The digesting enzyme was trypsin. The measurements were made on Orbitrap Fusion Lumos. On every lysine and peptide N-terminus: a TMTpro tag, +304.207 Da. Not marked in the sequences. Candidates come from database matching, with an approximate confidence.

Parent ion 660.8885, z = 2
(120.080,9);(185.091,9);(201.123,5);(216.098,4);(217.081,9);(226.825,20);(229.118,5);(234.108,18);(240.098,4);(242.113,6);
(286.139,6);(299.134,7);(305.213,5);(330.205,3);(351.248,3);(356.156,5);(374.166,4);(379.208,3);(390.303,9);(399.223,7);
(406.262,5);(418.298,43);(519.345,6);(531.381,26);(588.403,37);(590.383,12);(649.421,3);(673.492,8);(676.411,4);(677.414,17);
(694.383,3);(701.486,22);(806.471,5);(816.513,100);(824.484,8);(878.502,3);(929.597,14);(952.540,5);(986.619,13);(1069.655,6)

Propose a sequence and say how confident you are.
IIGIDLGTTN, probability 99%

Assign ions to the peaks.
m/z 816.51: b5
m/z 418.30: b1
m/z 588.40: b3
m/z 531.38: b2
m/z 701.49: b4
m/z 234.11: y2
m/z 929.60: b6
m/z 986.62: b7
m/z 390.30: a1
m/z 217.08: y2-NH3
m/z 673.49: a4
m/z 399.22: internal-IGID
m/z 286.14: internal-GID
m/z 1069.66: b8-H2O
m/z 305.21: whole tag
m/z 201.12: internal-ID-CO
m/z 229.12: internal-ID
m/z 216.10: y2-H2O
m/z 374.17: y4-H2O

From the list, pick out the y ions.
y2.

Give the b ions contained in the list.
b1, b2, b3, b4, b5, b6 and b7.

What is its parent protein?
Chaperone protein DnaK (dnaK, Q6MNF8), residues 4 to 13.

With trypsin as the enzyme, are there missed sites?
Zero missed sites.